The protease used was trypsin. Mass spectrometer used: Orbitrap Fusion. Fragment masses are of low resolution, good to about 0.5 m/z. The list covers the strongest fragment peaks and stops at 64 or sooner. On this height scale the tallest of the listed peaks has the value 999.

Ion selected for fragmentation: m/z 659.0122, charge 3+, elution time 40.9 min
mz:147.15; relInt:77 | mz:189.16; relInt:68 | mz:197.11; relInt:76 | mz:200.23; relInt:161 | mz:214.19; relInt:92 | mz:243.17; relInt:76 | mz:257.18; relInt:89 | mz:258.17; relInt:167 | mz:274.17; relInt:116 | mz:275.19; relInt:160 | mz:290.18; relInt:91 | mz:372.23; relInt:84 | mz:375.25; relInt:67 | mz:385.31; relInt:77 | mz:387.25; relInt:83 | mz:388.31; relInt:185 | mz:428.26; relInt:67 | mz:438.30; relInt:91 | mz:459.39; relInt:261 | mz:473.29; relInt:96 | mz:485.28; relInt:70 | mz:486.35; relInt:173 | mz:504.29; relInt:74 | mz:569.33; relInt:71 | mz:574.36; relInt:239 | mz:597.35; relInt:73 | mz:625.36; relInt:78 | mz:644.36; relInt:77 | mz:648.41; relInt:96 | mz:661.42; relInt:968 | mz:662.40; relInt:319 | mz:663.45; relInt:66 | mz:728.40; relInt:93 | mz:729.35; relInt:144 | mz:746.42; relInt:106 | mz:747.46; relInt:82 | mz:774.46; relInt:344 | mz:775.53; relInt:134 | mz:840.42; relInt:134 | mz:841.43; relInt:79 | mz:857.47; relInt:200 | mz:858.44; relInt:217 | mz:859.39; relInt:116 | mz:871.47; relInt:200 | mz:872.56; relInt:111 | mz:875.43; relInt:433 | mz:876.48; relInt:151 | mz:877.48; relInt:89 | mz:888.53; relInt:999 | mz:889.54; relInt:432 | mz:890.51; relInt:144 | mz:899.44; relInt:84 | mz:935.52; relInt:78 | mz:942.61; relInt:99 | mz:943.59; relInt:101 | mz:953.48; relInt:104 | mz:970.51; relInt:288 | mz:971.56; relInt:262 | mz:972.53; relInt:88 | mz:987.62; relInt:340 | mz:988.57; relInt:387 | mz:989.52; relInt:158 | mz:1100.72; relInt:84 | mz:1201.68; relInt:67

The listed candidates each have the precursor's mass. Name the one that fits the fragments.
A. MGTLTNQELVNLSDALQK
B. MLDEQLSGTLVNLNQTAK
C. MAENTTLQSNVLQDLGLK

Option A, MGTLTNQELVNLSDALQK.

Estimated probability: 99%
Fragment matches:
y1: 147.15
y2: 275.19
y3: 388.31
y4: 459.39
y5: 574.36
y6: 661.42
y7: 774.46
y8: 888.53
y9: 987.62
y10: 1100.72
b2: 189.16
b3: 290.18
b5: 504.29
b7: 746.42
b8: 875.43
b9: 988.57
b11: 1201.68
y2-H2O: 257.18
y2-NH3: 258.17
y6-NH3: 644.36
y8-NH3: 871.47
y9-H2O 2+: 485.28
b4-H2O: 385.31
b7-H2O: 728.40
b7-NH3: 729.35
b8-H2O: 857.47
b8-NH3: 858.44
a4: 375.25
b9-H2O or y9-NH3: 970.51
y6 isotope: 662.40
y7 isotope: 775.53
b8-NH3 isotope: 859.39
y8-NH3 isotope: 872.56
b8 isotope: 876.48
y8 isotope: 889.54
b9 isotope: 989.52